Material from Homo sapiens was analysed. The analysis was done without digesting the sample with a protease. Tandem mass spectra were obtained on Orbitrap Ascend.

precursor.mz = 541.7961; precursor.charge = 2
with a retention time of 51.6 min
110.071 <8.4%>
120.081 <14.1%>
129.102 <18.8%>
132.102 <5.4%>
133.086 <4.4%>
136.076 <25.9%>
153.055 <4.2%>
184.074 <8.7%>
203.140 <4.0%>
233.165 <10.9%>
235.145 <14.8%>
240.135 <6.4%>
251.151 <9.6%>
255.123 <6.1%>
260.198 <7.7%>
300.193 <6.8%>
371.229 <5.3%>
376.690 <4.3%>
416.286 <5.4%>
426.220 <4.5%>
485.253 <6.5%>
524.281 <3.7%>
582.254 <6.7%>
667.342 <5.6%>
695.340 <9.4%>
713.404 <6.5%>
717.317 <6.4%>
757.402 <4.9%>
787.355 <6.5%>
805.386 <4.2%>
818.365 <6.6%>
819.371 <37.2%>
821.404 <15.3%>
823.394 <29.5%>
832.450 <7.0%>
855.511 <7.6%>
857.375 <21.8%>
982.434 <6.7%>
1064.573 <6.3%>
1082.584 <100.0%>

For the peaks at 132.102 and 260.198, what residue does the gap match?
Observed 128.096, residue mass 128.095, matched to lysine (K).

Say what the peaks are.
- 110.071: Imm-H
- 132.102: y1
- 251.151: b2
- 260.198: y2
- 371.229: y3-17
- 582.254: b5
- 667.342: a6
- 695.340: b6
- 805.386: b7-18
- 823.394: b7
- 832.450: y7
- 1082.584: p

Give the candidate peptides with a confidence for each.
HLDSEIQKL [99%]

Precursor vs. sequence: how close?
Computed m/z 541.7957, giving +0.8 ppm error.

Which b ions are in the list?
b2, b5, b6 and b7.

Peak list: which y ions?
y1, y2 and y7.